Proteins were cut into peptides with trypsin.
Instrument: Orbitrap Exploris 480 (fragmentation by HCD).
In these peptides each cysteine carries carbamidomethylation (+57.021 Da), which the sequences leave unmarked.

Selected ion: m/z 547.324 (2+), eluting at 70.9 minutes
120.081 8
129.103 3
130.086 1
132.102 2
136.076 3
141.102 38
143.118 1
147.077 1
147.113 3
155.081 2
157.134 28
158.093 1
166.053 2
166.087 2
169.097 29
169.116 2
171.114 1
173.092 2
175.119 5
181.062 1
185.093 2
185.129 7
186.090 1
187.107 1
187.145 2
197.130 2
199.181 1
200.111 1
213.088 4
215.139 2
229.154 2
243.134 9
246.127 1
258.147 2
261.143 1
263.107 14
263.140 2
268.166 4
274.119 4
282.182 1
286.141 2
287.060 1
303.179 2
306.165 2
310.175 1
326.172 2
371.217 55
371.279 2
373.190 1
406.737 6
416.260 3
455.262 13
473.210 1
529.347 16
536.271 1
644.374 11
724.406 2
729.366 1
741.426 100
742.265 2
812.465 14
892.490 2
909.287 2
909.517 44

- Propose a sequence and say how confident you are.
    AIPAPDLIQR: almost certain

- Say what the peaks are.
  141.10 (PA-CO internal) | 157.13 (a(2)) | 158.09 (y(1)-NH3) | 169.10 (PA internal) | 175.12 (y(1)) | 185.09 (PD-CO internal) | 185.13 (b(2)) | 213.09 (PD internal) | 282.18 (b(3)) | 303.18 (y(2)) | 326.17 (PDL internal) | 371.22 (y(6)++) | 406.74 (y(7)++) | 416.26 (y(3)) | 455.26 (y(8)++) | 529.35 (y(4)) | 644.37 (y(5)) | 724.41 (y(6)-NH3) | 741.43 (y(6)) | 812.47 (y(7)) | 892.49 (y(8)-NH3) | 909.52 (y(8))

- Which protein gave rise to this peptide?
  Aminopeptidase (npepps, A0A8M1NSE3), residues 740 to 749.

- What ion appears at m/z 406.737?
  Peak m/z 406.737 -> y(7)++: the last 7 residues (APDLIQR), charge 2+.

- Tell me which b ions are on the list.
  b2 and b3.